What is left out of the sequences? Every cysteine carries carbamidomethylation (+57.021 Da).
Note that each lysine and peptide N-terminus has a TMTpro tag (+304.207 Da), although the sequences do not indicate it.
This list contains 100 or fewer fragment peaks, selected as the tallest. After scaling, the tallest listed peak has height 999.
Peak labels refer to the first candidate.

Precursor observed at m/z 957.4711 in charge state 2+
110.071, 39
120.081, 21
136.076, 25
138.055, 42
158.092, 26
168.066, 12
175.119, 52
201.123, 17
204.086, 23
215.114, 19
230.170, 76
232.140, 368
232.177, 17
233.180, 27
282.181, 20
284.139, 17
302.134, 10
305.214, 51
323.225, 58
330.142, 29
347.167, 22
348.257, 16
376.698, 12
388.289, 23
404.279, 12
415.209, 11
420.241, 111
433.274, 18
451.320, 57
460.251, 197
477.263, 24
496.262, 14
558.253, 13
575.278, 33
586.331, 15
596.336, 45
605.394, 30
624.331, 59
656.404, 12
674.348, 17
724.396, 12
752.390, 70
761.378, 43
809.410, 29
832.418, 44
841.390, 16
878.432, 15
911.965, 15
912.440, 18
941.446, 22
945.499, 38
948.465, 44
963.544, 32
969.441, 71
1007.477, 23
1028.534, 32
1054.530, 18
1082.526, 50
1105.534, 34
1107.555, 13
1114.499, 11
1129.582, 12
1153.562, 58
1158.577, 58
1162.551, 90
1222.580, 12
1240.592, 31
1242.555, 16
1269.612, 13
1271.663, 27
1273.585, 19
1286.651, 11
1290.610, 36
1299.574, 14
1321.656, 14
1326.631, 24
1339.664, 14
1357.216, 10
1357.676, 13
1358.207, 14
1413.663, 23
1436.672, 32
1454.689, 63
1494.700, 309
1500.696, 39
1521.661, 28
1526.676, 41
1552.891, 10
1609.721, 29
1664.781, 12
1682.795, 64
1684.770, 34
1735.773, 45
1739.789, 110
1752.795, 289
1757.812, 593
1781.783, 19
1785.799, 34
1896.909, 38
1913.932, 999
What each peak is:
175.119: y1
232.140: y2
347.167: y3
460.251: y4
575.278: y5
674.348: y6
761.378: y7
832.418: y8
945.499: y9
1105.534: y10
1162.551: y11
1290.610: y12
1494.700: y14
420.241: b1
477.263: b2
624.331: b3
752.390: b4
809.410: b5
969.441: b6
1082.526: b7
1153.562: b8
1240.592: b9
1339.664: b10
1454.689: b11
1682.795: b13
158.092: y1-NH3
215.114: y2-NH3
330.142: y3-NH3
558.253: y5-NH3
1273.585: y12-NH3
1222.580: b9-H2O
1321.656: b10-H2O
1436.672: b11-H2O
1664.781: b13-H2O
596.336: a3
724.396: a4
941.446: a6
1054.530: a7
948.465: p-H2O^2
1913.932: p
302.134: int. SVD
120.081: F immonium
305.214: cleaved tag
Sequence: DGFQGCLASVDLN(+0.98)GR
Match confidence: 0.99
Molecular formula: C74[13C]7H129N21[15N]2O28S
Precursor error: +0.1 ppm
Explained intensity: 59%
Bonds covered: 14 of 14
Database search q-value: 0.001
Neutral mass: 1912.928 Da

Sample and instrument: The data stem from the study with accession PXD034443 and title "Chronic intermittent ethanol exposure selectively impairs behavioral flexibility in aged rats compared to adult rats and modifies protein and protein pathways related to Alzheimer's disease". Sample from Rattus norvegicus. Recorded for this sample: material: hippocampus; time: young adult (8 weeks old at start); tmt mix: ethanol gavage and water gavage rats; fraction: 17. Peptides were generated by digestion with trypsin. Data acquired on Q Exactive HF.